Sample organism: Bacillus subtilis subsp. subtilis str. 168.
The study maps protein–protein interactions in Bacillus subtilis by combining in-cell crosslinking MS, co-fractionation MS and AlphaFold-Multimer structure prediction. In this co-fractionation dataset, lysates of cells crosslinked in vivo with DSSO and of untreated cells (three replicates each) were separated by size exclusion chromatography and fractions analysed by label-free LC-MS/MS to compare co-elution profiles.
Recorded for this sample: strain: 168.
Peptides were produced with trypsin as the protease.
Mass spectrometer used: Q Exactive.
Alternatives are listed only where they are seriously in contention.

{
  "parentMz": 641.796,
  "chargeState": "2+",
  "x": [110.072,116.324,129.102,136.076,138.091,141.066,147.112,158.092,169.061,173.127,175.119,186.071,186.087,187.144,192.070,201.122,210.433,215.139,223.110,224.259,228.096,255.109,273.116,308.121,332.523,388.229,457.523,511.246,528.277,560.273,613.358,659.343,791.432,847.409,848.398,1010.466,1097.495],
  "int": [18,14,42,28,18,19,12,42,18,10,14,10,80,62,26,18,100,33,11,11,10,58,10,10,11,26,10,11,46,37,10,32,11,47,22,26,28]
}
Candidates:
#1 NASYGMVGDVNR, very strong, 99%
Mods: none; Elemental formula: C52H83N17O19S; Matched intensity: 46%; Protein: Uncharacterized protein YdjI (ydjI, O34789); Measured neutral mass: 1281.577 Da; Order not fixed by the main ion series: N1-A2, G5-M6, G8-D9, V10-N11
Peak labels:
* 136.08 = imm. Y
* 158.09 = a2
* 169.06 = b2-NH3
* 175.12 = y1
* 186.09 = b2
* 255.11 = b3-H2O
* 273.12 = b3
* 308.12 = int(SYG)
* 388.23 = y3
* 560.27 = y5
* 659.34 = y6
* 847.41 = y8
* 1010.47 = y9
* 1097.50 = y10